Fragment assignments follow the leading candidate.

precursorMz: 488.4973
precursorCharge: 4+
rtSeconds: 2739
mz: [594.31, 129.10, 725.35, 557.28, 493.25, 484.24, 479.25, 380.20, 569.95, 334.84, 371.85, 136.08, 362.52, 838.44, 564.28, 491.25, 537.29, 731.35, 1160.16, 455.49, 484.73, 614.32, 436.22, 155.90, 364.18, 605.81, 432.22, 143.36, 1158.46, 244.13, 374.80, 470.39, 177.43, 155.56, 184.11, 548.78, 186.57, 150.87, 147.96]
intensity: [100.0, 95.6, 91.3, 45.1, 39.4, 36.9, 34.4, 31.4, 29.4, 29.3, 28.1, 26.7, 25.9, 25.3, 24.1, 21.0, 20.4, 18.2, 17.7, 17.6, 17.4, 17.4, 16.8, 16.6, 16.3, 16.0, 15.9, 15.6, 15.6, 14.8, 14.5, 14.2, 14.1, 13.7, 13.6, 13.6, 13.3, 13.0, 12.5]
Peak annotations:
136.08  imm. Y
244.13  b2
371.85  b9+++
484.24  p-NH3++++
484.73  b8-NH3++
493.25  b8++
537.29  y4
557.28  b9++
569.95  b14+++
594.31  y5
725.35  y6
838.44  y7
Peptide call: DKADRVYHQLMGHRPQ - very likely, 85%
Chemical formula: C83H131N29O24S; Intensity explained: 46%; Observed mass: 1949.960 Da; Cleavage: one end was not made by the enzyme; Order not fixed by the main ion series: D1-K2, A3-H8, H13-R14, P15-Q16

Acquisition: Digest: Asp-N. Peptides were fragmented with HCD and the spectra were recorded on Orbitrap Exploris 480.